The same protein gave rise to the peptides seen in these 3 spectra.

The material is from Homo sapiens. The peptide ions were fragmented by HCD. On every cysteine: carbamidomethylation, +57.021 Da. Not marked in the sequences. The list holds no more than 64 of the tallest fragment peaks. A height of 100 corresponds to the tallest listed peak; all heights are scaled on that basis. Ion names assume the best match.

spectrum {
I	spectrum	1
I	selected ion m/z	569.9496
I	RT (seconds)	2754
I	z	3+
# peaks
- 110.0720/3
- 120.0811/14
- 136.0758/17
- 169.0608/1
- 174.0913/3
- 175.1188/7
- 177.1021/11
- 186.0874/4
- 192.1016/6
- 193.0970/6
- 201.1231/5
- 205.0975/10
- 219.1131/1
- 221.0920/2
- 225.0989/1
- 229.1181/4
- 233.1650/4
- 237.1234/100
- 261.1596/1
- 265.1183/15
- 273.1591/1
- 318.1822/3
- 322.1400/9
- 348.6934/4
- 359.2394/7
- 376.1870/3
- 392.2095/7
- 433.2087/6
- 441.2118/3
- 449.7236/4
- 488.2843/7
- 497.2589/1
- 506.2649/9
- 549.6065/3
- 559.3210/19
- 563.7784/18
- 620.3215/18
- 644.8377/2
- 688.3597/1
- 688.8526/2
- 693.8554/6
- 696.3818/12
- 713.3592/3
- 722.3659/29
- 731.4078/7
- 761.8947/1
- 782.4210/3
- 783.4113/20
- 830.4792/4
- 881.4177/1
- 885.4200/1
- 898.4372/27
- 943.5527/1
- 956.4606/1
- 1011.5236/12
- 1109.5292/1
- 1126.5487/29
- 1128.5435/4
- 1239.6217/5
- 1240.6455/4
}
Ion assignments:
* 175.12 = y1 +R
* 359.24 = y3 +AL
* 488.28 = y4 +E
* 559.32 = y5 +A
* 696.38 = y6 +H
* 348.69 = y6^2
* 783.41 = y7 +S
* 392.21 = y7^2
* 898.44 = y8 +D
* 449.72 = y8^2
* 1011.52 = y9 +L
* 506.26 = y9^2
* 1126.55 = y10 +D
* 563.78 = y10^2
* 620.32 = y11^2 +I
* 693.86 = y12^2 +F
* 722.37 = y13^2 +G
* 265.12 = b2 +TY
* 322.14 = b3 +G
* 881.42 = y8-NH3
* 441.21 = y8-NH3^2
* 497.26 = y9-H2O^2
* 1109.53 = y10-NH3
* 713.36 = y13-H2O^2
* 237.12 = a2
* 177.10 = internal-GF-CO
* 193.10 = internal-YG-CO
* 201.12 = internal-ID-CO
* 205.10 = internal-GF
* 221.09 = internal-YG
* 225.10 = internal-SH
* 229.12 = internal-ID
* 233.17 = internal-FI-CO
* 261.16 = internal-FI
* 318.18 = internal-GFI
* 376.19 = internal-FID
* 433.21 = internal-GFID
* 110.07 = imm(H)
* 120.08 = imm(F)
* 136.08 = imm(Y)
ID: TYGFIDLDSHAEALR (0.99)

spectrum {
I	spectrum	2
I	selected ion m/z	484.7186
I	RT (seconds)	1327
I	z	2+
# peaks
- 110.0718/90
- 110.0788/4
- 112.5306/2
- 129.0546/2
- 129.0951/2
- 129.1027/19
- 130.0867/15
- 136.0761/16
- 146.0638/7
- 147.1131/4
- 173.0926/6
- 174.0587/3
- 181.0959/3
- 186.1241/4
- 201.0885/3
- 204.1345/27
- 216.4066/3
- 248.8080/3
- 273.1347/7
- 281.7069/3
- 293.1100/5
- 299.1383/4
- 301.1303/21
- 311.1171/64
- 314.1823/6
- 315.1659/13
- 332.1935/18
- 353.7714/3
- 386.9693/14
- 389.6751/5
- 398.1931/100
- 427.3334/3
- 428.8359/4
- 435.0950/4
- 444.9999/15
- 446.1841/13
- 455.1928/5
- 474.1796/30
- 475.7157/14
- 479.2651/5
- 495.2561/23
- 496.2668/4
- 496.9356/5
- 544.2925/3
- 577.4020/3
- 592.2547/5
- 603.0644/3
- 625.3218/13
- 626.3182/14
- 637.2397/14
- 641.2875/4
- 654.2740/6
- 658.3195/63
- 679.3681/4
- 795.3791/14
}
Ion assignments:
* 147.11 = y1 +K
* 204.13 = y2 +G
* 332.19 = y3 +Q
* 495.26 = y4 +Y
* 658.32 = y5 +Y
* 795.38 = y6 +H
* 398.19 = y6^2
* 174.06 = b1 +(ac)-M
* 311.12 = b2 +H
* 474.18 = b3 +Y
* 637.24 = b4 +Y
* 129.10 = y1-H2O
* 130.09 = y1-NH3
* 186.12 = y2-H2O
* 314.18 = y3-H2O
* 315.17 = y3-NH3
* 641.29 = y5-NH3
* 293.11 = b2-H2O
* 146.06 = a1
* 446.18 = a3
* 475.72 = precursor-H2O^2
* 273.13 = internal-HY-CO
* 301.13 = internal-HY
* 455.19 = internal-YYQ
* 592.25 = internal-HYYQ
* 110.07 = imm(H)
* 136.08 = imm(Y)
ID: (ac)-MHYYQGK (0.99)

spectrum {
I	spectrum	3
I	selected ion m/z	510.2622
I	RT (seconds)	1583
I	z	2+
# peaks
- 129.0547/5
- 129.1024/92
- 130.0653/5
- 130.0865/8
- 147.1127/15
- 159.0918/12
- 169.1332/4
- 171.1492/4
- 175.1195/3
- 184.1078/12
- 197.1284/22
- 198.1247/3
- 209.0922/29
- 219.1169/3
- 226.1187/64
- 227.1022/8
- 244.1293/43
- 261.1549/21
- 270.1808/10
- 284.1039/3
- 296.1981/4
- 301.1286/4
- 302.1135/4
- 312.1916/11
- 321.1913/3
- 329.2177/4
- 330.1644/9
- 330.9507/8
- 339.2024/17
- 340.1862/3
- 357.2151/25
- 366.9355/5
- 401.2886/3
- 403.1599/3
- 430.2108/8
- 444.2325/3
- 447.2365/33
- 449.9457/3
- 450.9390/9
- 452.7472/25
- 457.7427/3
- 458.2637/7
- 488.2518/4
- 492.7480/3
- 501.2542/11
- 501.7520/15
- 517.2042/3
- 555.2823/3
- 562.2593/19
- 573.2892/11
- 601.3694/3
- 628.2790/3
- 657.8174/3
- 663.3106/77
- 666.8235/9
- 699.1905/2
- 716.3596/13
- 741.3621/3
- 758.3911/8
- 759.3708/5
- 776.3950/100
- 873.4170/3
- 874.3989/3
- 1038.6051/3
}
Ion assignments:
* 147.11 = y1 +K
* 261.15 = y2 +N
* 447.24 = y3 +W
* 562.26 = y4 +D
* 663.31 = y5 +T
* 776.40 = y6 +L
* 452.75 = y7^2 +K
* 244.13 = b2 +DK
* 357.22 = b3 +L
* 458.26 = b4 +T
* 573.29 = b5 +D
* 759.37 = b6 +W
* 873.42 = b7 +N
* 129.10 = y1-H2O
* 130.09 = y1-NH3
* 430.21 = y3-NH3
* 758.39 = y6-H2O
* 444.23 = y7-NH3^2
* 226.12 = b2-H2O
* 227.10 = b2-NH3
* 339.20 = b3-H2O
* 340.19 = b3-NH3
* 555.28 = b5-H2O
* 741.36 = b6-H2O
* 329.22 = a3
* 501.25 = precursor-H2O^2
* 501.75 = precursor-NH3^2
* 301.13 = internal-WN
* 302.11 = internal-DW
* 330.16 = internal-LTD
* 403.16 = internal-TDW
* 517.20 = internal-TDWN
* 159.09 = imm(W)
ID: DKLTDWNK (0.99)

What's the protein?
RNA-binding protein 6 (RBM6, P78332).

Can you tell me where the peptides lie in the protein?
TYGFIDLDSHAEALR (700-714), MHYYQGK (753-759), DKLTDWNK (947-954).

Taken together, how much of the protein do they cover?
Covered: 30 of 1123 residues = 3%.